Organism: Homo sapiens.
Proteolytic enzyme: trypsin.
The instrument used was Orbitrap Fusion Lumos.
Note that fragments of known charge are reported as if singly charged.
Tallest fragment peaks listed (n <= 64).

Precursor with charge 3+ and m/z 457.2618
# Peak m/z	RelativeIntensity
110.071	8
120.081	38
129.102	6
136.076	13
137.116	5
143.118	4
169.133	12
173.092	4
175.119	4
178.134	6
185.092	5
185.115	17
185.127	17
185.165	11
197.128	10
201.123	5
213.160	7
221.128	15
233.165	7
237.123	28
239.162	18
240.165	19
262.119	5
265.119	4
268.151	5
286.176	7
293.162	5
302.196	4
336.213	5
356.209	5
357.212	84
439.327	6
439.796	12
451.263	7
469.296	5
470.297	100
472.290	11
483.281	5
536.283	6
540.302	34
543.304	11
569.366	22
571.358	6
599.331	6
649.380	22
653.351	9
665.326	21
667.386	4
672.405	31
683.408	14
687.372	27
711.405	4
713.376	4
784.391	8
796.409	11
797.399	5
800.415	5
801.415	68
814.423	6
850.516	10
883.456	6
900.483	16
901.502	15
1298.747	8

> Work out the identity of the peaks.
470.297 y(4)
357.212 y(3)
801.415 b(8)
120.081 imm F
540.302 b(6)
687.372 b(7)
569.366 y(5)
185.127 y(1)
900.483 b(9)
683.408 y(6)
185.165 internal VI-CO
784.391 b(8)-NH3
286.176 y(2)
213.160 internal VI
451.263 precursor-H2O+++
883.456 b(9)-NH3
483.281 b(5)
336.213 b(4)
262.119 internal FN
173.092 internal AT

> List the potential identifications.
K[Label:13C(6)15N(2)]GAAFGFNVIATR[Label:13C(6)15N(4)]
Chance of being right: 99%